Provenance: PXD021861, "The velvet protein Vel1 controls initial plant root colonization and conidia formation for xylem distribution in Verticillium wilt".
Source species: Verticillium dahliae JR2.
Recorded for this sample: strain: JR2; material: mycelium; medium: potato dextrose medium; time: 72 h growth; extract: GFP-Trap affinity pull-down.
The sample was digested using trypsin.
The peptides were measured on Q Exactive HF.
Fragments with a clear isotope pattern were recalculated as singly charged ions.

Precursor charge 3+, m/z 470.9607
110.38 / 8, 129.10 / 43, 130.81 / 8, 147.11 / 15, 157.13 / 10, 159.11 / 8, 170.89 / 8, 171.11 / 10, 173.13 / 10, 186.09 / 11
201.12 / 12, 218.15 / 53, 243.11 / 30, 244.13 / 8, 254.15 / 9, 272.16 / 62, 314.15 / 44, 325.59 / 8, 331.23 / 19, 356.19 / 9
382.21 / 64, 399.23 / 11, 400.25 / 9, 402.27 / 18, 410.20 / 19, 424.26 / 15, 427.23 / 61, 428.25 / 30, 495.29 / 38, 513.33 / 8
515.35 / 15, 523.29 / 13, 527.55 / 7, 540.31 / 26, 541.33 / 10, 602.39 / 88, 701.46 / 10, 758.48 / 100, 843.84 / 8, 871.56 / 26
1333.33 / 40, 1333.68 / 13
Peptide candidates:
  LGANAILGVSLAIAK | 99%
PTMs: none; Calculated mass: 1409.8606 Da; Backbone bonds with an ion: 12 of 14; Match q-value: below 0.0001; Protein match: Enolase (BJF96_g7533, A0A2J8FR21); Observed mass: 1409.860 Da; Residues whose order the peaks leave open: L1-G2, A3-N4
Peak assignments:
110.38 / 8 ?, 129.10 / 43 y1-H2O, 130.81 / 8 ?, 147.11 / 15 y1, 157.13 / 10 ?, 159.11 / 8 ?, 170.89 / 8 ?, 171.11 / 10 b2, 173.13 / 10 ?, 186.09 / 11 internal AN
201.12 / 12 y2-NH3, 218.15 / 53 y2, 243.11 / 30 internal GAN, 244.13 / 8 internal GVS, 254.15 / 9 internal SLA-H2O, 272.16 / 62 internal SLA, 314.15 / 44 internal GANA, 325.59 / 8 ?, 331.23 / 19 y3, 356.19 / 9 b4
382.21 / 64 ?, 399.23 / 11 ?, 400.25 / 9 ?, 402.27 / 18 y4, 410.20 / 19 b5-NH3, 424.26 / 15 ?, 427.23 / 61 b5, 428.25 / 30 ?, 495.29 / 38 ?, 513.33 / 8 ?
515.35 / 15 y5, 523.29 / 13 b6-NH3, 527.55 / 7 ?, 540.31 / 26 b6, 541.33 / 10 ?, 602.39 / 88 y6, 701.46 / 10 y7, 758.48 / 100 y8, 843.84 / 8 ?, 871.56 / 26 y9
1333.33 / 40 ?, 1333.68 / 13 ?